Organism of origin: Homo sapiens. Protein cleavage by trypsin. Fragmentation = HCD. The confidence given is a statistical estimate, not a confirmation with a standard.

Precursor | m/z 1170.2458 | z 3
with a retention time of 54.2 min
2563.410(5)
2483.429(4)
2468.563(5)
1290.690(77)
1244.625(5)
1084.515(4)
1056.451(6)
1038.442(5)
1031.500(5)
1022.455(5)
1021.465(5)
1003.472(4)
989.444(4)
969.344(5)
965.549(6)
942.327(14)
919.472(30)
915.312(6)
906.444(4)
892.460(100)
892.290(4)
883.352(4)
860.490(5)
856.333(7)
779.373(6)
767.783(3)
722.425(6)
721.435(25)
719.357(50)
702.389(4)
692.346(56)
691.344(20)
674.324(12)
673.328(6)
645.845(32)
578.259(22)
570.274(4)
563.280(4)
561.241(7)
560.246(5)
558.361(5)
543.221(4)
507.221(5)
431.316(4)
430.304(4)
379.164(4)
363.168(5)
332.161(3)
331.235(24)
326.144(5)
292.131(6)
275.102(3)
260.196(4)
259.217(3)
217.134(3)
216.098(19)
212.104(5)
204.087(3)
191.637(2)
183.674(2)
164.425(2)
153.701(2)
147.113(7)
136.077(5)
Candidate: SQYQALSQDPNSLSNLDQDLPNNMIYQVAIK selected as M+1
Confidence in the match: fair
Other contenders: none found
Peak annotations:
mz,ion
1290.690,y11
692.346,b6 iso1
645.845,y11 2+
721.435,y6
331.235,y3
578.259,b5
691.344,b6
216.098,b2
674.324,b6-NH3
147.113,y1
965.549,y8
292.131,int. QY
673.328,b6-H2O
558.361,y5
507.221,b4
560.246,b5-H2O
326.144,int. PNN
212.104,int. PN
1021.465,b9
136.077,imm Y
363.168,int. YQA
570.274,int. PNNMI
430.304,y4
260.196,y2
702.389,y12 2+
379.164,b3
906.444,b8